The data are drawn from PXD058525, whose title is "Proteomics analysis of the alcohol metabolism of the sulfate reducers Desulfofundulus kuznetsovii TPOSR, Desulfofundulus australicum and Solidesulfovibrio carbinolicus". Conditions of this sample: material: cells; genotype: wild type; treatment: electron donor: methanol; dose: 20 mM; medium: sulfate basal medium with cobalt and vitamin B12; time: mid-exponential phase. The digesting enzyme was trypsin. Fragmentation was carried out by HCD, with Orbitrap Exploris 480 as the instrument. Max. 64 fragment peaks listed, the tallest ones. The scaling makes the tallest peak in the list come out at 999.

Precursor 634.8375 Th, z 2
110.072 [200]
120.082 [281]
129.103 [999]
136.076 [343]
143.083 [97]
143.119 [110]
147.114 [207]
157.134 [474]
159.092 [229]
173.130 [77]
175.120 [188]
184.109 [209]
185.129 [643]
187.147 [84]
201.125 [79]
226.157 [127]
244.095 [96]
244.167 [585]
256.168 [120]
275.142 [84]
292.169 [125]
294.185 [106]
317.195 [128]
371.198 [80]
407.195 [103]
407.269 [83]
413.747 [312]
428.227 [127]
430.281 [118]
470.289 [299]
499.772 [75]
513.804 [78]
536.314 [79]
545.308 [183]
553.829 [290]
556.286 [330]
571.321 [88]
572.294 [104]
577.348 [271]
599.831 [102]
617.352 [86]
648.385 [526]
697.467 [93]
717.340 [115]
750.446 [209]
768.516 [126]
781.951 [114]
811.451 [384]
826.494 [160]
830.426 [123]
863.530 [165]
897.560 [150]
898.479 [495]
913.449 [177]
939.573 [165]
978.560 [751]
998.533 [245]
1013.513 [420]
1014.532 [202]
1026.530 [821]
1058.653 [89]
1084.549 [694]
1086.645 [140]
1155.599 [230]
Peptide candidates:
#1 LAADSYAFLAAR: very strong, 99%
Calculated monoisotopic mass: 1267.6561 Da
Precursor error: +3.4 ppm
Explained intensity: 34%
Bond coverage: 9 of 11
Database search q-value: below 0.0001
Protein: asparagine synthase (glutamine-hydrolyzing) (asnB, A0A4P6I624)
Protein positions: 562-573
Residues the ladder does not order: L1-A2
Interpreted peaks: 120.082 imm F; 136.076 imm Y; 157.134 a2; 175.120 y1; 185.129 b2; 256.168 b3; 317.195 y3; 371.198 b4; 430.281 y4; 577.348 y5; 648.385 y6; 811.451 y7; 898.479 y8; 1013.513 y9; 1084.549 y10